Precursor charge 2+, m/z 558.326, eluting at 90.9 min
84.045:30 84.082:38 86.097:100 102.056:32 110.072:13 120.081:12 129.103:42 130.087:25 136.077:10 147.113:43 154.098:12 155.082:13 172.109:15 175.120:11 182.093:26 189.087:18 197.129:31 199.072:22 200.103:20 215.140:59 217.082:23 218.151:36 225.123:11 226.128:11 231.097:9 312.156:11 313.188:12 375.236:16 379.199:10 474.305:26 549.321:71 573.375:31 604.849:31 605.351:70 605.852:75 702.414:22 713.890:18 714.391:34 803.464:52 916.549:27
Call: QAITQ(deam)VVISR
Assignment confidence: 0.99
Modifications: deamidation on Q5; Chemical formula: C48H86N14O16; Monoisotopic mass: 1114.6346 Da; Protein: Sideroflexin-1 (Sfxn1, Q99JR1); Residues: 224-233; Protein's organism: Mus musculus; Order taken from the database: Q1-A2, I8-S9
Interpreted peaks: Q-NH3 immonium at 84.045 | L/I immonium at 86.097 | a2 at 172.109 | y1 at 175.120 | b2-H2O at 182.093 | b2 at 200.103 | b3 at 313.188 | y3 at 375.236 | y4 at 474.305 | prec-H2O++ at 549.321 | y5 at 573.375 | y6 at 702.414 | y7 at 803.464 | y8 at 916.549

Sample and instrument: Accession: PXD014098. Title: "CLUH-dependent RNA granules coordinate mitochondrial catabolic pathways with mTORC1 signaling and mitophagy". The sample was taken from Mus musculus. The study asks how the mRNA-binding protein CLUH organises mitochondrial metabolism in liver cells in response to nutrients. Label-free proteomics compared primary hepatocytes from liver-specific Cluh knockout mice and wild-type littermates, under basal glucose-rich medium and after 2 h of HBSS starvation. Sample details: material: primary hepatocytes; genotype: liver-specific Cluh knockout. Enzymatic digestion was performed using trypsin. Instrument used: Q Exactive. Fragmentation used: HCD.